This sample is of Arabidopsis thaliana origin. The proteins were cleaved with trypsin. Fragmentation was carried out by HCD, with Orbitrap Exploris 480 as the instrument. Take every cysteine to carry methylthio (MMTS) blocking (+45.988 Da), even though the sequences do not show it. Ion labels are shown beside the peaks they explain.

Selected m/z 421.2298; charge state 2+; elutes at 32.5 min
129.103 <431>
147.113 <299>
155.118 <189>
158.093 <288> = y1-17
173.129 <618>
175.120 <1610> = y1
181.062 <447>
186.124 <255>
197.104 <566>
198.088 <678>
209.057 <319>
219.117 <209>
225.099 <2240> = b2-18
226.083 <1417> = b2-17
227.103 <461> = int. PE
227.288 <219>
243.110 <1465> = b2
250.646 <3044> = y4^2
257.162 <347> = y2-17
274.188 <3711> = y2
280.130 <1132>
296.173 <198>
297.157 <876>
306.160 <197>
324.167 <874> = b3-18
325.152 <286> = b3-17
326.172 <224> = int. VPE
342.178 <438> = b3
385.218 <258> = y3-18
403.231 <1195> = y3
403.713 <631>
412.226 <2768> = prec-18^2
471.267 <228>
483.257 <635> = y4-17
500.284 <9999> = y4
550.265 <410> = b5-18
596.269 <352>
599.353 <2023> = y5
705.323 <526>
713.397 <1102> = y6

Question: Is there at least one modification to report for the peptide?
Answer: No, nothing to report.

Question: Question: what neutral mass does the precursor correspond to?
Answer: The calculation (m/z − 1.00728) × 2 returns 840.445 Da.

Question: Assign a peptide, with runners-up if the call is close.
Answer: QNVPEVR [confident, 99%]

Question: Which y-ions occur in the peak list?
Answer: y1, y2, y3, y4, y5 and y6.

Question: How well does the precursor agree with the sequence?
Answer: Since the calculated m/z is 421.2300, the error works out to -0.4 ppm.